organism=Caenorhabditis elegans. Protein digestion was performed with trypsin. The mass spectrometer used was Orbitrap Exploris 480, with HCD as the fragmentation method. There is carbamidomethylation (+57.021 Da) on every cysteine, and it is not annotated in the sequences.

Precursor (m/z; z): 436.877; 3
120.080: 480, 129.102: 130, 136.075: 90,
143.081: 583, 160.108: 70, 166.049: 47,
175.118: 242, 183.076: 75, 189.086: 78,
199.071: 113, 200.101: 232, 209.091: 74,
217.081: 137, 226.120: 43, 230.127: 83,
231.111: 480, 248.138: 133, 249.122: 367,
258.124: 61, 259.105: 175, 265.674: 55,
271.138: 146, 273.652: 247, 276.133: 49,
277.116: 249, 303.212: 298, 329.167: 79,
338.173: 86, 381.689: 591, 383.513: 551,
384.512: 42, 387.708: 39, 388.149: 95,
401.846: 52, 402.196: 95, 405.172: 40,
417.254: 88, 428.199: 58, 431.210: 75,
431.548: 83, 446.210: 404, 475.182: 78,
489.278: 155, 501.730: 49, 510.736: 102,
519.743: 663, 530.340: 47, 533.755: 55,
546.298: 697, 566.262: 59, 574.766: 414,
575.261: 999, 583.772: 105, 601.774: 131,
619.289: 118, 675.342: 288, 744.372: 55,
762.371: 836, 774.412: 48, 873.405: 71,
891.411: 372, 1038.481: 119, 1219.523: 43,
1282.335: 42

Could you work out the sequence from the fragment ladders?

Precursor (3+) at m/z 436.877: neutral mass 1307.609 Da.

Series: y; read from: C-terminus; start: water plus a proton (19.018):
y1 175.118: +156.100 = R
y2 303.212: +128.094 = K
y? 489.278: +186.066 = a mass that would fit W, or A + D, or E + G
y? 546.298: +57.020 = G
y? 675.342: +129.044 = E
y? 762.371: +87.029 = S
y? 891.411: +129.040 = E
y? 1038.481: +147.070 = F
From the final y ion to the full peptide (MH+): 270.14 = a mass that would fit N + R

Here is the b series, read from the N-terminus and starting from a proton (1.007):
b2 143.081: +142.074 = maybe A + A
b3 271.138: +128.057 = Q

Sequence with mass gaps: {142.074}QFESEG{186.066}KR.

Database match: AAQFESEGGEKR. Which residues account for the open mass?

- AA: calculated 142.074, observed 142.074
- GE: calculated 186.064, observed 186.066
Its calculated mass is 1307.611 Da, and the precursor gives 1307.609.

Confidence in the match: secure
Assignments:
- imm. F, 120.080
- b2, 143.081
- y1, 175.118
- int. ES-CO, 189.086
- int. ES-H2O, 199.071
- int. AQ, 200.101
- int. ES, 217.081
- int. QF-CO, 248.138
- int. FE-CO, 249.122
- int. FE-H2O, 259.105
- b3, 271.138
- y5^2+, 273.652
- int. QF, 276.133
- int. FE, 277.116
- y2, 303.212
- y6-H2O^2+, 329.167
- y6^2+, 338.173
- y7^2+, 381.689
- int. QFE, 405.172
- y8^2+, 446.210
- y4, 489.278
- y9-H2O^2+, 510.736
- y9^2+, 519.743
- y5, 546.298
- y10-H2O^2+, 574.766
- y10-NH3^2+, 575.261
- y10^2+, 583.772
- y11^2+, 619.289
- y6, 675.342
- y7, 762.371
- y8-H2O, 873.405
- y8, 891.411
- y9, 1038.481